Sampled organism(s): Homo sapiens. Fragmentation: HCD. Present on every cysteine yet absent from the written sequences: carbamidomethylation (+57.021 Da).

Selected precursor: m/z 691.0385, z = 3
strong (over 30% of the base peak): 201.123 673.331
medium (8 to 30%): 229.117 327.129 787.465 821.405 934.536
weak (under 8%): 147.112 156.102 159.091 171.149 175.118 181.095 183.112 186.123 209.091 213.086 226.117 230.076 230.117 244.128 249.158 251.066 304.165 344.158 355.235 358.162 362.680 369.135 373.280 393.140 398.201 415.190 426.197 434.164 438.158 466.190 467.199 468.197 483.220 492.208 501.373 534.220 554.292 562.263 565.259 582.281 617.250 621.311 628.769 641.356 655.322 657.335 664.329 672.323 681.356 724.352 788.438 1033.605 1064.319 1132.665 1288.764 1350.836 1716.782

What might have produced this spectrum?
- N[Deamidated]LEPDNVGVVVFGNDKLIK, probability 0.99

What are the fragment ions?
y1 = 147.112, a2 = 201.123, b2 = 229.117, internal-VFG = 304.165, internal-PDN = 327.129, internal-VGVV = 355.235, b3 = 358.162, y3 = 373.280, internal-GNDK = 415.190, internal-PDNV = 426.197, internal-FGND = 434.164, internal-PDNVG = 483.220, y4 = 501.373, y7 = 787.465, y8 = 934.536, y9 = 1033.605, y10 = 1132.665, y12 = 1288.764

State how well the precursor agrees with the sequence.
The computed m/z is 691.0405; the error is therefore -2.9 ppm.

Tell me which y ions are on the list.
y1, y3, y4, y7, y8, y9, y10 and y12.

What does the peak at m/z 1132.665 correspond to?
The ion at m/z 1132.665 is y10, corresponding to the last 10 residues (VVFGNDKLIK), charge 1+.

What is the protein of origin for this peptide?
ATP synthase F(1) complex subunit alpha, mitochondrial (ATP5F1A, P25705), residues 108 to 126.